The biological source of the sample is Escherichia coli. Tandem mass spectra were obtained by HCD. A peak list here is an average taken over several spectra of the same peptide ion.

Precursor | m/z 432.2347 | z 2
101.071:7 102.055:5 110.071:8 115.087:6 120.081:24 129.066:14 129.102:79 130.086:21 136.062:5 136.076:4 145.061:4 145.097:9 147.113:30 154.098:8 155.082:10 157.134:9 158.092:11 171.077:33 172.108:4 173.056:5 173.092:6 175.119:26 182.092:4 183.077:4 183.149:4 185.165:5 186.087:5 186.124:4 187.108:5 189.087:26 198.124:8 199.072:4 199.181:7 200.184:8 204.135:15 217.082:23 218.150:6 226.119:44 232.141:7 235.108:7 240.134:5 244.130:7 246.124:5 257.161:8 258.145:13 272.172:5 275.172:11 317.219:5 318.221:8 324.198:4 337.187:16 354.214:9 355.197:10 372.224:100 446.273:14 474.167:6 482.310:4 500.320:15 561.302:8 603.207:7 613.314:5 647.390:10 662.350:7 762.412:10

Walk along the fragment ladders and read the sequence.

Neutral mass 862.455 Da (precursor m/z 432.2347, 2+).

y series, read from the C-terminus, starting from water plus a proton (19.018):
y1 147.113: +128.095 = K
y2 275.172: +128.059 = Q
y3 372.224: +97.052 = P
y4 500.320: +128.096 = K
y5 647.390: +147.070 = F
y6 762.412: +115.022 = D
MH+ - last y ion: 101.05 = T

The matching sequence is TDFKPQK, which has a calculated mass of 862.455 Da.

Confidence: 99%
Explained peaks: imm(Q) = 101.071 | imm(F) = 120.081 | y1-18 = 129.102 | y1-17 = 130.086 | y1 = 147.113 | a2 = 189.087 | b2-18 = 199.072 | b2 = 217.082 | y2-18 = 257.161 | y2-17 = 258.145 | y2 = 275.172 | y5(2+) = 324.198 | y3-18 = 354.214 | y3-17 = 355.197 | y3 = 372.224 | y4-18 = 482.310 | y4 = 500.320 | y5 = 647.390 | y6 = 762.412